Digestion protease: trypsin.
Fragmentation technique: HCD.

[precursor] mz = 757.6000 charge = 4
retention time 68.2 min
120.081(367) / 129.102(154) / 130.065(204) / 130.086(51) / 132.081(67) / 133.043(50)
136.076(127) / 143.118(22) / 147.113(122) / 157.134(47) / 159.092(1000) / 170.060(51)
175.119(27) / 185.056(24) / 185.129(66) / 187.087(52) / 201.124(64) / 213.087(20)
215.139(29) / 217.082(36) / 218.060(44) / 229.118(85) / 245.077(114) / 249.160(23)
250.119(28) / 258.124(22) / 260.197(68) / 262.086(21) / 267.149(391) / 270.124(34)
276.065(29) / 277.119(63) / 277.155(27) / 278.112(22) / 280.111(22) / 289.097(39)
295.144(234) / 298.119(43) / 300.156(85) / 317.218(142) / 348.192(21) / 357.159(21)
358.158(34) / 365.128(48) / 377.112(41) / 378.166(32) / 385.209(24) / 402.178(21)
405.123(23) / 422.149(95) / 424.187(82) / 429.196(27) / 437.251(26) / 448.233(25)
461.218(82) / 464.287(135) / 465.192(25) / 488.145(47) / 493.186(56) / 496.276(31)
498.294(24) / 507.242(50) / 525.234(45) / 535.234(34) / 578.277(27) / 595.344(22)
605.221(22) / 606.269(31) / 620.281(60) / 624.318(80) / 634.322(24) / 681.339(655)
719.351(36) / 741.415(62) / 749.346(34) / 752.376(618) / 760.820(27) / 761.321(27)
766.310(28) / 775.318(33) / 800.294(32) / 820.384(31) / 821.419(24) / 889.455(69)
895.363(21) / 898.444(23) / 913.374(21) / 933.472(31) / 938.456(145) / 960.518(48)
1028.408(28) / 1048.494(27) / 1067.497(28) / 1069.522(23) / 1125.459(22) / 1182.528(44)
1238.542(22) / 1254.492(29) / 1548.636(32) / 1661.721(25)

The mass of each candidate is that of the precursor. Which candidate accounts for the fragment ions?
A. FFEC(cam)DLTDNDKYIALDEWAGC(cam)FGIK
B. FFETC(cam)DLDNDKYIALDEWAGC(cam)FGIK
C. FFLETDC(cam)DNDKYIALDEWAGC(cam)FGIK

Selected: B, FFETC(cam)DLDNDKYIALDEWAGC(cam)FGIK.

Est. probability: 99%
Peak assignments: {"immonium F": 120.081, "y1-H2O": 129.102, "y1-NH3": 130.086, "immonium C(cam)": 133.043, "immonium Y": 136.076, "y1": 147.113, "internal IA-CO": 157.134, "immonium W": 159.092, "internal IA": 185.129, "internal DL-CO": 201.124, "internal DE-CO": 217.082, "internal GC(cam)": 218.060, "internal DL": 229.118, "internal DE": 245.077, "internal YI-CO": 249.160, "internal WA": 258.124, "y2": 260.197, "internal TC(cam)": 262.086, "a2": 267.149, "internal C(cam)D": 276.065, "internal FE": 277.119, "internal YI": 277.155, "internal AGC(cam)": 289.097, "b2": 295.144, "internal ALD": 300.156, "y3": 317.218, "internal YIA": 348.192, "internal LDE": 358.158, "internal GC(cam)F": 365.128, "internal TC(cam)D": 377.112, "internal FET": 378.166, "internal GC(cam)FG": 422.149, "b3": 424.187, "internal ALDE": 429.196, "y8-NH3 2+": 461.218, "y4": 464.287, "b4": 525.234, "y5": 624.318, "y6": 681.339, "y7": 752.376, "b12-NH3 2+": 766.310, "b6": 800.294, "b7-H2O": 895.363, "b7": 913.374, "y8": 938.456, "b8": 1028.408, "y9": 1067.497, "y10": 1182.528, "b12": 1548.636, "b13": 1661.721}